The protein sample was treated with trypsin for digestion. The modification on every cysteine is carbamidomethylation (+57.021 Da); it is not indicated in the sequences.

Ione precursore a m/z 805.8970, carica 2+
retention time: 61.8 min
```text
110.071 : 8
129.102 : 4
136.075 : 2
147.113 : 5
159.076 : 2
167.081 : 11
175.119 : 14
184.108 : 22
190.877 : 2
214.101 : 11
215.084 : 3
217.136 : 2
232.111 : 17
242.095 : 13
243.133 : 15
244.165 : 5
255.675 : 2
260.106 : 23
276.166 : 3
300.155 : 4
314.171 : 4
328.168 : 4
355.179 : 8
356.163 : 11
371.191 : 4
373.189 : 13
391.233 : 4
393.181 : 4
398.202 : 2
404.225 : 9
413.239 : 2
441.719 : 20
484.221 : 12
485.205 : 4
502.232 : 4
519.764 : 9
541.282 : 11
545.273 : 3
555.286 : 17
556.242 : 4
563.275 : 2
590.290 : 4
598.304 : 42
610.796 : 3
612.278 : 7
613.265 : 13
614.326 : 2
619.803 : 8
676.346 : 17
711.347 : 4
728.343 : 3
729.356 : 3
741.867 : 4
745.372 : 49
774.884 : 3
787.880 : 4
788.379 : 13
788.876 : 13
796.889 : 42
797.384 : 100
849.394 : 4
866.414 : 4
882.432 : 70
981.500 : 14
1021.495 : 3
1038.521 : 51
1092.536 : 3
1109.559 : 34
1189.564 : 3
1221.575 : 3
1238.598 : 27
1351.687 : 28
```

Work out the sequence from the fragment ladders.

Precursor neutral mass is 1609.779 Da (m/z 805.8970, charge state 2+).

Stepping through the y ions from the C-terminus, beginning from water plus a proton (19.018):
y1 175.119: +156.101 = R
y2 276.166: +101.047 = T
y3 404.225: +128.059 = Q
y4 541.282: +137.057 = H
y5 598.304: +57.022 = G
y6 745.372: +147.068 = F
y7 882.432: +137.060 = H
y8 981.500: +99.068 = V
y9 1038.521: +57.021 = G
y10 1109.559: +71.038 = A
y11 1238.598: +129.039 = E
y12 1351.687: +113.089 = L/I
From the final y ion to the full peptide (MH+): 259.10 = possibly C(+57.02) + V, or M + Q (order not shown)

Here is the b series, read from the N-terminus and starting from a proton (1.007):
b2 260.106: +259.099 = possibly C(+57.02) + V, or M + Q (order not shown)
b3 373.189: +113.083 = L/I
b4 502.232: +129.043 = E
b 729.356: +227.124 = possibly A + R, or L/I + N, or Q + V (order not shown)
b 866.414: +137.058 = H

Result: {259.099}LEAGVHFGHQTR, incomplete where a mass is shown. Leu and Ile weigh the same, so both are written L.

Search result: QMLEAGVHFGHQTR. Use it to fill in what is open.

- QM: calculated 259.099, observed 259.099
The peptide's calculated mass is 1609.778 Da.

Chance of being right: 0.99
Peak assignments:
110.071	imm H
175.119	y1
232.111	a2
242.095	b2-H2O
243.133	internal-LE
260.106	b2
276.166	y2
314.171	internal-LEA
355.179	b3-H2O
356.163	b3-NH3
371.191	internal-LEAG
373.189	b3
404.225	y3
441.719	y7++
484.221	b4-H2O
485.205	b4-NH3
502.232	b4
519.764	y9++
541.282	y4
555.286	y10++
556.242	b5-NH3
598.304	y5
610.796	y11-H2O++
612.278	b6-H2O
613.265	b6-NH3
619.803	y11++
676.346	y12++
711.347	b7-H2O
728.343	y6-NH3
729.356	b7
741.867	y13++
745.372	y6
796.889	parent-H2O++
797.384	parent-NH3++
849.394	b8-NH3
866.414	b8
882.432	y7
981.500	y8
1021.495	y9-NH3
1038.521	y9
1092.536	y10-NH3
1109.559	y10
1189.564	b11-H2O
1221.575	y11-NH3
1238.598	y11
1351.687	y12